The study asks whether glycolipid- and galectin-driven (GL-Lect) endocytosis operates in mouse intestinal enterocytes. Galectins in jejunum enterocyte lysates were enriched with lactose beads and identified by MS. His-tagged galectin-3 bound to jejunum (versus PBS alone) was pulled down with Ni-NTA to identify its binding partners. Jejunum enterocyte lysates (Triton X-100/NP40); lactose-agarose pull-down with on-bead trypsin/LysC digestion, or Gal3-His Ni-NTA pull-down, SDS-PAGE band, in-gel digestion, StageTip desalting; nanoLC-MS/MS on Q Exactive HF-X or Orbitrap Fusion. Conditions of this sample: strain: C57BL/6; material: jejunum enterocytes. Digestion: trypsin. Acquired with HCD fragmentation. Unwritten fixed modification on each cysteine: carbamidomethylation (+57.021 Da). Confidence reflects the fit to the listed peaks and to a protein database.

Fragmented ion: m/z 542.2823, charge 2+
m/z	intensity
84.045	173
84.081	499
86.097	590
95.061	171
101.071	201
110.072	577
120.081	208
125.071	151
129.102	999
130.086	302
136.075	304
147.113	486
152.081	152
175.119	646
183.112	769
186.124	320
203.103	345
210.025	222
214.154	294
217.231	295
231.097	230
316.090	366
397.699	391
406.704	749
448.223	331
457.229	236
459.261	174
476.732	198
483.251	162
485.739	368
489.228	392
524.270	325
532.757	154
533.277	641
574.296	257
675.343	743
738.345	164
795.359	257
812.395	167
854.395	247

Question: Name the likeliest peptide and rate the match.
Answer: LGTHTDNIGR
Confidence: almost certain

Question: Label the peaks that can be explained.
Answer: imm L/I 86.10, imm H 110.07, y1 175.12, y7-H2O 2+ 397.70, y7 2+ 406.70, y8-H2O 2+ 448.22, y8 2+ 457.23, y9-H2O 2+ 476.73, y9 2+ 485.74, parent-H2O 2+ 533.28, y5 574.30, y6 675.34, y7 812.40

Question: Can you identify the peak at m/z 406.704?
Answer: Assignment for m/z 406.704: y7 2+, i.e. the last 7 residues (HTDNIGR), charge 2+.

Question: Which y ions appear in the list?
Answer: y1, y5, y6, y7, y8 and y9.

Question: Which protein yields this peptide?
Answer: E3 ubiquitin-protein ligase TRIM65 (Trim65, Q8BFW4), residues 412 to 421.

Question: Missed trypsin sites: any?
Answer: The peptide contains none.